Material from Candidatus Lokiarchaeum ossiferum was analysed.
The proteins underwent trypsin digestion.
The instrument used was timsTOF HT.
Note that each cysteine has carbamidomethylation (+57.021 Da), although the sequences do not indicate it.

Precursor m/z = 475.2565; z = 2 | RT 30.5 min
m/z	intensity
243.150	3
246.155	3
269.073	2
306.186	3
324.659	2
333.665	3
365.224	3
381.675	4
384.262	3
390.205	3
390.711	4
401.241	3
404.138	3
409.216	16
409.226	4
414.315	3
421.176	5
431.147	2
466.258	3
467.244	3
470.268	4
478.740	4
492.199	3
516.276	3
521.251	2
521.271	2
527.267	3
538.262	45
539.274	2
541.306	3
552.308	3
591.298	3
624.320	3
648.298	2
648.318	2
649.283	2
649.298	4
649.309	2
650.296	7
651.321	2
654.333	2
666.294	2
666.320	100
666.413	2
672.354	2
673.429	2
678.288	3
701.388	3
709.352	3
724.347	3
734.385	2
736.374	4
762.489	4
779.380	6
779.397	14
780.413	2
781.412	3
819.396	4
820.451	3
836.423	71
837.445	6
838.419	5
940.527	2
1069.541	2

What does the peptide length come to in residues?
It has 8 residues.

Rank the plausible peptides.
LGIQEYAR, 99%

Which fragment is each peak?
m/z 246.155: y2
m/z 324.659: y5-H2O^2
m/z 333.665: y5^2
m/z 390.205: y6^2
m/z 409.216: y3
m/z 466.258: p-H2O^2
m/z 538.262: y4
m/z 541.306: b5
m/z 648.318: y5-H2O
m/z 649.298: y5-NH3
m/z 666.320: y5
m/z 779.397: y6
m/z 819.396: y7-NH3
m/z 836.423: y7

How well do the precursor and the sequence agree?
The m/z calculates to 475.2587, so the error is -4.7 ppm.

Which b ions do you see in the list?
b5.

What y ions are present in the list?
y2, y3, y4, y5, y6 and y7.

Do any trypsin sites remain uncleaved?
None present.